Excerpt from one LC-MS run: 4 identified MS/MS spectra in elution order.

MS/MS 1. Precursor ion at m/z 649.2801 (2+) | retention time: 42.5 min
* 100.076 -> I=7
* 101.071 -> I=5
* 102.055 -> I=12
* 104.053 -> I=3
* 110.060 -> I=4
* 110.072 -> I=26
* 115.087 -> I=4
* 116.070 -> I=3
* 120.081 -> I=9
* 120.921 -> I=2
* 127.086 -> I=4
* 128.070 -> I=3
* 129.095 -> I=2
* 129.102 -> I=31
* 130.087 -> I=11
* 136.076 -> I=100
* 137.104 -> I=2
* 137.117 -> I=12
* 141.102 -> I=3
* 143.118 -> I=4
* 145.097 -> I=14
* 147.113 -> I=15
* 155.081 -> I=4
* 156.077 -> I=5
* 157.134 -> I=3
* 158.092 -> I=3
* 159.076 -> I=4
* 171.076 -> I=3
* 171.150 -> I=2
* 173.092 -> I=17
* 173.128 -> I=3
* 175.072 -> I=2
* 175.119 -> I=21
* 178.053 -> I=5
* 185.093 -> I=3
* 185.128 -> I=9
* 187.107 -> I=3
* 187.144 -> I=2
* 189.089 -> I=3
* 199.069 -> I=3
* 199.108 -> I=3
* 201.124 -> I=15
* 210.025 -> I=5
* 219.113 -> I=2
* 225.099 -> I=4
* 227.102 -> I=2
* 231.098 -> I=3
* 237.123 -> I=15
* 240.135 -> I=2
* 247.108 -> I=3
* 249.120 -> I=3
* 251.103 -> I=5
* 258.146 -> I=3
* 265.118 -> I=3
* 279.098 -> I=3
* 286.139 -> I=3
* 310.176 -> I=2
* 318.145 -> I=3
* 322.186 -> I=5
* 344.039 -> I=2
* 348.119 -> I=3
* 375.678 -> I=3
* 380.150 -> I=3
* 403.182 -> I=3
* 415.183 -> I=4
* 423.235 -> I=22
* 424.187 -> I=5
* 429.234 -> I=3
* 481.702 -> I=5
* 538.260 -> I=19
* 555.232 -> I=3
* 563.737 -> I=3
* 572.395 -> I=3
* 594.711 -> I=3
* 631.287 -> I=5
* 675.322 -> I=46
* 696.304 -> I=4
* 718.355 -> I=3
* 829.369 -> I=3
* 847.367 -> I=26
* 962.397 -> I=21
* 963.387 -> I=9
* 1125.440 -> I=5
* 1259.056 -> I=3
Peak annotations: imm(Y) 136.076, y5 675.322, imm(H) 110.072, y7 847.367, y3 423.235, y8 962.397, y1 175.119, y4 538.260, b2 173.092, int TY-CO 237.123, a2 145.097, imm(F) 120.081, int YD-CO 251.103, y2 322.186, y8++ 481.702, y7++ 424.187, b2-H2O 155.081, y7-H2O++ 415.183, y1-NH3 158.092, int YD 279.098, int TY 265.118, b3-H2O 318.145, int TY-H2O 247.108
Candidate: ATYDGN(deam)HDTFR, probability 0.99
Measured neutral mass: 1296.546 Da

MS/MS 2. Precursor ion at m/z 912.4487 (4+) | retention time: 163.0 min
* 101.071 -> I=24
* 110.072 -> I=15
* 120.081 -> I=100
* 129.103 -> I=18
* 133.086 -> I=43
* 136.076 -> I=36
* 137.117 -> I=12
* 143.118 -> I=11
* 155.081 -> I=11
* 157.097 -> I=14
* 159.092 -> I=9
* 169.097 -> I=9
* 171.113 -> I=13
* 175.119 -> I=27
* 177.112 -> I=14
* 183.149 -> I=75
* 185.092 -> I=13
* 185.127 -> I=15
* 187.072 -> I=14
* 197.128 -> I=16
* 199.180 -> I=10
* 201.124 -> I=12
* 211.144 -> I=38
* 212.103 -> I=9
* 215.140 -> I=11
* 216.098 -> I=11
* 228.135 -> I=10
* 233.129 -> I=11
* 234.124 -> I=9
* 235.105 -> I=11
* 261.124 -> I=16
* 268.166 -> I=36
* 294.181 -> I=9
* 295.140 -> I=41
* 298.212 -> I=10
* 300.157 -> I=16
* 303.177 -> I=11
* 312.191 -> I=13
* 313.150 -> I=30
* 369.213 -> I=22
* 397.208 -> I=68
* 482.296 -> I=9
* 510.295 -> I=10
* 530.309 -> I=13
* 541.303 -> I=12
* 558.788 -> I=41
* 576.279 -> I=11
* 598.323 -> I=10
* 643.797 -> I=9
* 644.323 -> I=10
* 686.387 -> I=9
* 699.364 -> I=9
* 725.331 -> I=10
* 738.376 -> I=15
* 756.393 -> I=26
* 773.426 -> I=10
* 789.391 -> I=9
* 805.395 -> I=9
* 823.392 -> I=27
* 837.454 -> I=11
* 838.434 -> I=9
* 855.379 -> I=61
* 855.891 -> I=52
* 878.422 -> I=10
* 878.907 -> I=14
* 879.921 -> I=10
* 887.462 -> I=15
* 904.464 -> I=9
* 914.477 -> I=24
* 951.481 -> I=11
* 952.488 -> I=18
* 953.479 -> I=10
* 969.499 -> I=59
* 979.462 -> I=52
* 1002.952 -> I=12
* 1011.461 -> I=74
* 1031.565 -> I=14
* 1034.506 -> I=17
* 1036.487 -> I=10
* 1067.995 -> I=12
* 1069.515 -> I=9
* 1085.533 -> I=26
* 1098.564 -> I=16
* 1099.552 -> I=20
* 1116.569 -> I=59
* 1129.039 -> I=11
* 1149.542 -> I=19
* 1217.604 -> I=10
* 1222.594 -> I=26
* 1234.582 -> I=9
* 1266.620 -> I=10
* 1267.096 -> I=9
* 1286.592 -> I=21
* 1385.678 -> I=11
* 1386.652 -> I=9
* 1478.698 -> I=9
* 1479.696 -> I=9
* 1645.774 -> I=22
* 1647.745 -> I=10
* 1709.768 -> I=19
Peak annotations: imm(F) 120.081, int PI-CO 183.149, y17++ 1011.461, int PIGE 397.208, y14++ 855.379, b10 969.499, b11 1116.569, y17-CH4SO++ 979.462, int PSQ-H2O 295.140, int PI 211.144, int PIG 268.166, imm(Y) 136.076, int PSQ 313.150, y14-CH4SO++ 823.392, y1 175.119, b8 756.393, y10-CH4SO 1085.533, y11-CH4SO 1222.594, imm(Q) 101.071, y14-CH4SO 1645.774, y11 1286.592, b11-NH3 1099.552, y14 1709.768, y10 1149.542, int GV-CO 129.103, b10-NH3 952.488, y9 1034.506, b11-H2O 1098.564, int IGE 300.157, int PY 261.124, int IT-H2O 197.128, imm(H) 110.072, y8 887.462, b8-H2O 738.376, int GE 187.072, int GV 157.097, a2 171.113, int PS 185.092, y4 530.309, b3 312.191, b5 541.303, y17-NH3++ 1002.952, y18++ 1067.995, int PY-CO 233.129, y2 303.177, b9-H2O 837.454, int IT 215.140, int SQ 216.098, b10-H2O 951.481, y12++ 725.331, b6 598.323, int PIGEI 510.295, int NL 228.135, y7 773.426, b7 699.364, y6 686.387, b9-NH3 838.434, b3-H2O 294.181, y11++ 643.797
Candidate: TPITQGTGVNFPIGEIPSQPYYHDM(ox)NSGVNLQR, probability 0.98
Measured neutral mass: 3645.766 Da

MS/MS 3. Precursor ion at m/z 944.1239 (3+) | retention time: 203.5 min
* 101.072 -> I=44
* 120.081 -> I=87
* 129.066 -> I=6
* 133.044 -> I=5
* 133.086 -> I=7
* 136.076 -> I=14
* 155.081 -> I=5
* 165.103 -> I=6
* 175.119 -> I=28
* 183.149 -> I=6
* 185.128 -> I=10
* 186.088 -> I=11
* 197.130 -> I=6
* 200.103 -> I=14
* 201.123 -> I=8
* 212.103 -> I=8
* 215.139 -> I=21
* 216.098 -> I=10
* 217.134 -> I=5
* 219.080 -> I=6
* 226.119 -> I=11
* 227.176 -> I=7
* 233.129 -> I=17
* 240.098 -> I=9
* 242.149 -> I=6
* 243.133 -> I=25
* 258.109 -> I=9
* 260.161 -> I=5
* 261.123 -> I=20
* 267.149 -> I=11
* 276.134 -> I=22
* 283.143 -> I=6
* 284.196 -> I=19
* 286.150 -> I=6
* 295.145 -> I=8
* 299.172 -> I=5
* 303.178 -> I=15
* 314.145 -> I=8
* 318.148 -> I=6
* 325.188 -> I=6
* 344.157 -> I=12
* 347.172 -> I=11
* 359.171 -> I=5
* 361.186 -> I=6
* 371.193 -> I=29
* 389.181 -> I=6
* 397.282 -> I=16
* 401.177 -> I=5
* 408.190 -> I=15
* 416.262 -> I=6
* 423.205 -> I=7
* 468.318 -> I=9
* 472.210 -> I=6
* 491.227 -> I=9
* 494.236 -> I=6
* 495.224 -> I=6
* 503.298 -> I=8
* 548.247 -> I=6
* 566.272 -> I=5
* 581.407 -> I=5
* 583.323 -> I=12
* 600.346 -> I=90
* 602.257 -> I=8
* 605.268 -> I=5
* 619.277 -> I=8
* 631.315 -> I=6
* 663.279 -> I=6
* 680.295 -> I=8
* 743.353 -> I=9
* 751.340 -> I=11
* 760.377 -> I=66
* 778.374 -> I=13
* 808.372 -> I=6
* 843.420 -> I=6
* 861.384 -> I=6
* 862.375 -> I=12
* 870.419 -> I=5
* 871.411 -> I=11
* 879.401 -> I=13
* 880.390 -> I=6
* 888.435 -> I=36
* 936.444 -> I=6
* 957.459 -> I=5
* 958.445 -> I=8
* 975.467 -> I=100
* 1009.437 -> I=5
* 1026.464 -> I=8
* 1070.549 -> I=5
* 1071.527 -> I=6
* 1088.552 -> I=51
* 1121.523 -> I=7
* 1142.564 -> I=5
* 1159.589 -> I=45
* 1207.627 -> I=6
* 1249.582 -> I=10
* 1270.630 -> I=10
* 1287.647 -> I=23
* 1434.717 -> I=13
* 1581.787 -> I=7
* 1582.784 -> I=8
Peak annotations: y8 975.467, y5 600.346, imm(F) 120.081, y6 760.377, y9 1088.552, y10 1159.589, imm(Q) 101.072, y7 888.435, b3 371.193, y1 175.119, b2 243.133, y11 1287.647, int QF 276.134, a2 215.139, int PY 261.123, int PY-CO 233.129, y2 303.178, int PYF 408.190, int AQ 200.103, imm(Y) 136.076, b6 778.374, y12 1434.717, y5-NH3 583.323, int SANA 344.157, int QP 226.119, y7-NH3 871.411, int AN 186.088, int AQF 347.172, int FF-CO 267.149, int SQ 216.098, b11 1249.582, y11-NH3 1270.630, int AL 185.128, int EQ-H2O 240.098, int EQ 258.109, y6-NH3 743.353, int NAQ 314.145, int FF 295.145, int LS 201.123, y4 503.298, y8-NH3 958.445, y13 13C 1582.784, int QFF 423.205, b10 1121.523, y13 1581.787, y3 416.262, b5 631.315, int AQFF 494.236, y9-NH3 1071.527, int QPY 389.181, b8 936.444, int LQ 242.149, y2-NH3 286.150, int PYFS 495.224, y7-H2O 870.419, y8-H2O 957.459, imm(C(cam)) 133.044, y10-NH3 1142.564, y9-H2O 1070.549
Candidate: LEQPYFSANAQFFQALSQC(cam)PSLQR, probability 0.99
Measured neutral mass: 2829.350 Da

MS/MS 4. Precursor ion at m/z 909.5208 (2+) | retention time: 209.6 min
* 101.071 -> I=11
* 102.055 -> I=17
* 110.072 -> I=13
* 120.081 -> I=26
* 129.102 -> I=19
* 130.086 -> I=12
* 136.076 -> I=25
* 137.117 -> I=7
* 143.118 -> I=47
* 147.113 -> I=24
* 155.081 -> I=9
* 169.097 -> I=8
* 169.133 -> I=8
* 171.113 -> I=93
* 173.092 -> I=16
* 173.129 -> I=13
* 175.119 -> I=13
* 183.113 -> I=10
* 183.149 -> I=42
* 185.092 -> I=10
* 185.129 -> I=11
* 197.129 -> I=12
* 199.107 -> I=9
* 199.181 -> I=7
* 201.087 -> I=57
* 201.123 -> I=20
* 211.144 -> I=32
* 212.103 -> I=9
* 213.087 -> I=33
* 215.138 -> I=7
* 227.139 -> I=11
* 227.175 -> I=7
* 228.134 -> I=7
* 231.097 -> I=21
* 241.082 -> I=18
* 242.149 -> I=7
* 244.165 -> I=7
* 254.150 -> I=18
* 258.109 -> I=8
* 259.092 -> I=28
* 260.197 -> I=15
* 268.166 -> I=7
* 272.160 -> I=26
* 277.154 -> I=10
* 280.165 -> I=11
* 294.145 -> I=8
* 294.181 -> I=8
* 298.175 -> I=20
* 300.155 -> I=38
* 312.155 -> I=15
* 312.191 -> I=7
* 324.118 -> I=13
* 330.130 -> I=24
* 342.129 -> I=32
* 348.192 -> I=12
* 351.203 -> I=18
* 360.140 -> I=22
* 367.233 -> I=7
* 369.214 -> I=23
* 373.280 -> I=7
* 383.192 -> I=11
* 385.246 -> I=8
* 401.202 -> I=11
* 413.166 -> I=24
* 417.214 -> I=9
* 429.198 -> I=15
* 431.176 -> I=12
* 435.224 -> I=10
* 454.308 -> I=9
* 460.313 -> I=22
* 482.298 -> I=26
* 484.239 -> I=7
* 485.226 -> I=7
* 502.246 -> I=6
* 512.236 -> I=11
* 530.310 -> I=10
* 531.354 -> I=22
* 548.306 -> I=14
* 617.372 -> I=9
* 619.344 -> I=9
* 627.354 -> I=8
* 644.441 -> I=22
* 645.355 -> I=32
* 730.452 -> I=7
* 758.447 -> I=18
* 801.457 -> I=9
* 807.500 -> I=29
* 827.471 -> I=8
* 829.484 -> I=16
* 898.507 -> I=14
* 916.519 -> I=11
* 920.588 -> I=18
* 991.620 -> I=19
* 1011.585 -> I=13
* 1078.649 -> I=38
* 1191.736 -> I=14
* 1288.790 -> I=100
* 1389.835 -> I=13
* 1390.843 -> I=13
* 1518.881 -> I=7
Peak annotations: y12 1288.790, b2 171.113, a2 143.118, y10 1078.649, b3 300.155, int EQ(deam)T-H2O 342.129, y7 807.500, a3 272.160, int PLSAL 482.298, imm(Y) 136.076, int AEQ(deam) 330.130, y1 147.113, int PLSA 369.214, y5 531.354, y4 460.313, y6 644.441, int EQ(deam)T 360.140, int PLS 298.175, y1-H2O 129.102, y9 991.620, y8 920.588, imm(E) 102.055, y2 260.197, b4 429.198, y11 1191.736, y13 13C 1390.843, y13 1389.835, int ALY 348.192, int AEQ(deam)T 431.176, y1-NH3 130.086, int PLS-H2O 280.165, a4 401.202, b5-H2O 512.236, int SALY 435.224, int TPL-H2O 294.181, int LSAL 385.246, y3 373.280, y14 1518.881, int TPL 312.191
Candidate: VAEQ(deam)TPLSALYLASLIK, probability 0.99
Measured neutral mass: 1817.027 Da

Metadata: The sample originates from Homo sapiens. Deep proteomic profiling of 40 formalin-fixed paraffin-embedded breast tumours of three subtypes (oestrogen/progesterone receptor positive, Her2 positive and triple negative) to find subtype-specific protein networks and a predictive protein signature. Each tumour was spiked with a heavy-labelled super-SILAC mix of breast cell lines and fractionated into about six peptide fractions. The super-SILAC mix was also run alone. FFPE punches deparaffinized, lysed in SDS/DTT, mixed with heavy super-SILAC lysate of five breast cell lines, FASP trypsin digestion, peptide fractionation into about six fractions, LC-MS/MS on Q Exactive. Recorded for this sample: material: breast tumour tissue (FFPE) spiked with super-SILAC mix. The peptides result from digestion with trypsin. Tandem mass spectra were obtained by HCD.